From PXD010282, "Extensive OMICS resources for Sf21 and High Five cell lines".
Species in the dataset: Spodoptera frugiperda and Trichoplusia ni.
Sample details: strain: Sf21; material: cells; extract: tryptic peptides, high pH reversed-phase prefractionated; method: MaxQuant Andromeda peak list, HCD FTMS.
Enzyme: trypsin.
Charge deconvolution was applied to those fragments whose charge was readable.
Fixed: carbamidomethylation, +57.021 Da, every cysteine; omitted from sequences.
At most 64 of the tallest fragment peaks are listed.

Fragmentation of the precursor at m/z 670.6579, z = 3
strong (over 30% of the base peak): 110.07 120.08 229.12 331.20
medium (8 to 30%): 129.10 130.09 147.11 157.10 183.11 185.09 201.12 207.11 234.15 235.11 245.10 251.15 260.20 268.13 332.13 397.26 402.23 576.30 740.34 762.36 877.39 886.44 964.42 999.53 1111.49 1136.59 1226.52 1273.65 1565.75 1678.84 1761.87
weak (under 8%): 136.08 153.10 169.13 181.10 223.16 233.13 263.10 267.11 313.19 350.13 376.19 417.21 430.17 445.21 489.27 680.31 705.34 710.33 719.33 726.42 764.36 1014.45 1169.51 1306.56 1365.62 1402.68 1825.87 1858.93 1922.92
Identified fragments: y_1 +K = 147.11; y_2 +L = 260.20; y_3 +H = 397.26; y_6 +SLE = 726.42; y_7 +C = 886.44; y_8 +I = 999.53; y_9 +H = 1136.59; y_10 +H = 1273.65; y_11 +E = 1402.68; y_12 +Y = 1565.75; y_13 +I = 1678.84; y_14 +M(ox) = 1825.87; y_15 +P = 1922.92; b_2 +SP = 185.09; b_3 +M(ox) = 332.13; b_4 +I = 445.21; y_1-H2O = 129.10; y_1-NH3 = 130.09; y_14-CH4SO = 1761.87; y_15-CH4SO = 1858.93; b_3-CH4SO = 268.13; a_2 = 157.10; a_4 = 417.21; internal-YEH = 430.17; imm(H) = 110.07; imm(Y) = 136.08
Likeliest peptide: SPM(ox)IYEHHICSLEHLK
ID confidence: secure
Elemental formula: C88H136N24O26S2 | Calculated mass: 2008.9499 Da | Precursor error: +1.0 ppm | Backbone bonds with an ion: 13 of 15 | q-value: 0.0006 | Observed mass: 2008.952 Da | Stretches of unproven order: S11-E13